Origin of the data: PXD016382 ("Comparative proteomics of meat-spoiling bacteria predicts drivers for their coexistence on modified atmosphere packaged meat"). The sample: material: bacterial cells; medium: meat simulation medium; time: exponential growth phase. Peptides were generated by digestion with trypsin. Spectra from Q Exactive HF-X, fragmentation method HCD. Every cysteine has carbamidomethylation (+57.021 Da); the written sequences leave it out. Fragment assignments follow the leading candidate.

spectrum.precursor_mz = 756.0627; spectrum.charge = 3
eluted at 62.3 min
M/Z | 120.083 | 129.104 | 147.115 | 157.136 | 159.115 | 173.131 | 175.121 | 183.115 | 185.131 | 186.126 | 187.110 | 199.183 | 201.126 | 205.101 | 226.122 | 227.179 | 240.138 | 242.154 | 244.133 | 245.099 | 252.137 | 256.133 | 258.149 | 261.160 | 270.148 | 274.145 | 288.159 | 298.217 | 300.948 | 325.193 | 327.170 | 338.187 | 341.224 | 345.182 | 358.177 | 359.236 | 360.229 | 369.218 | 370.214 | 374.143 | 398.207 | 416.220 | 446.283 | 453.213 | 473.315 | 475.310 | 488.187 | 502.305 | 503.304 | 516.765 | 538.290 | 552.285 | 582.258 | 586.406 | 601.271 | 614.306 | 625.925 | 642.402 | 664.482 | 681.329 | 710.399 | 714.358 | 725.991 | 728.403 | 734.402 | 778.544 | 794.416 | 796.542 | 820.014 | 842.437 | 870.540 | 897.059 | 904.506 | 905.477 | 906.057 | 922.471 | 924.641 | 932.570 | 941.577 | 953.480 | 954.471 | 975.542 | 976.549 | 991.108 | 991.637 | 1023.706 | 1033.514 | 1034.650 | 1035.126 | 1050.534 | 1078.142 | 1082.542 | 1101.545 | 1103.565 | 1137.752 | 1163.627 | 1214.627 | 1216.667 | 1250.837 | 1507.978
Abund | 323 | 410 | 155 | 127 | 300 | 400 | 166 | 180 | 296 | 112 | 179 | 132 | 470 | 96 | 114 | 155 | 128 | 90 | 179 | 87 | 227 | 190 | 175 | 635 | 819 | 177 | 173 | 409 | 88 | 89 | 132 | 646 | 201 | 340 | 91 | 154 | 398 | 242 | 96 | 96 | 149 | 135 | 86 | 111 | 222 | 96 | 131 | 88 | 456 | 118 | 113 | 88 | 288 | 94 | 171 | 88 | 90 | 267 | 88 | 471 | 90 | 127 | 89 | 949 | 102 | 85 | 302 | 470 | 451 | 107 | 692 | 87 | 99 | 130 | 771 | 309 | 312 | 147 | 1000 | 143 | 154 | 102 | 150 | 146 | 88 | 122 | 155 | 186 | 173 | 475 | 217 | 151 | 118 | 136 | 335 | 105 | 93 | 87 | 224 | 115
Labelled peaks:
338.187 → y2
1050.534 → y8
681.329 → y5
503.304 → b5
120.083 → immonium F
922.471 → y7
794.416 → y6
582.258 → y4
175.121 → y1
1033.514 → y8-NH3
1103.565 → b10
516.765 → y8-H2O(2+)
186.126 → b2
453.213 → y3
1163.627 → y9
475.310 → a5
552.285 → b10(2+)
1216.667 → b11
ID: GKFGIPM(+15.99)ENLIQQLVEDYR
How sure: fairly high
Modifications: oxidation on M7 | Formula: C101H160N26O31S | Calculated mass: 2265.1464 Da | Bonds covered: 11 of 18 | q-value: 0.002 | From protein: DNA starvation/stationary phase protection protein (CKN69_08575, A0A7Z8CY19) | Position in protein: 88-106 | Species: Carnobacterium divergens | Observed mass: 2265.166 Da | Order not shown by the fragments: G1-K2, F3-I5, P6-L10
Looks chimeric with: ISSVAATMGSLLNVKPIIIVNK, 3+, precursor 756.80. Ions: y1 147.115, b2 201.126, y2 261.160, b3 288.159, y3 360.229, y4 473.315, y7 796.542, y8 924.641, y9 1023.706, y10 1137.752, y11 1250.837, y14 1507.978